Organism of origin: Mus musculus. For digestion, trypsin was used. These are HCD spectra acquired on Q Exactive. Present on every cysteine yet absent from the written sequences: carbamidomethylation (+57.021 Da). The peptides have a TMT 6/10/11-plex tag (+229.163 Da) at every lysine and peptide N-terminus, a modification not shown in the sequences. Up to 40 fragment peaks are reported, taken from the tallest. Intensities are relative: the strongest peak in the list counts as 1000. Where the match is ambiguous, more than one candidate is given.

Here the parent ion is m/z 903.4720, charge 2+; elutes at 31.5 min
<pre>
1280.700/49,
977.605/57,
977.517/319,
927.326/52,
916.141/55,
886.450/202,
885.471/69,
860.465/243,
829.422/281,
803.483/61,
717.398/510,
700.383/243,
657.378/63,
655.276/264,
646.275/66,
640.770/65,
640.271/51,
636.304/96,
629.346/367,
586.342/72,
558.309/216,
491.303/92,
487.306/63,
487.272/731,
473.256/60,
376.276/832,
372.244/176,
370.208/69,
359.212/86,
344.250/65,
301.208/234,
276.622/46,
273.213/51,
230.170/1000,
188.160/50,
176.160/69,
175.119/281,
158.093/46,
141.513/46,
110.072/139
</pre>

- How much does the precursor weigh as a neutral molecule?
  1804.929 Da, i.e. (m/z − 1.00728) × 2.

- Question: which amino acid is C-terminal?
  Lysine (K)

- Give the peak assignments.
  {"376.276": "y(1)", "491.303": "y(2)", "717.398": "y(4)", "977.517": "y(6)", "301.208": "b(1)", "372.244": "b(2)", "487.272": "b(3)", "558.309": "b(4)", "629.346": "b(5)", "700.383": "b(6)", "829.422": "b(7)", "273.213": "a(1)", "344.250": "a(2)", "230.170": "whole tag"}

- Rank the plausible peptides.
  AADAAAEPYPEDK
Match probability: 99%

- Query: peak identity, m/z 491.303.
  The peak at m/z 491.303 is y(2): the last 2 residues (DK), charge 1+.

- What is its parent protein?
  Calcium uptake protein 1, mitochondrial (Micu1, Q8VCX5), residues 89 to 101.

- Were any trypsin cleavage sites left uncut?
  No, none.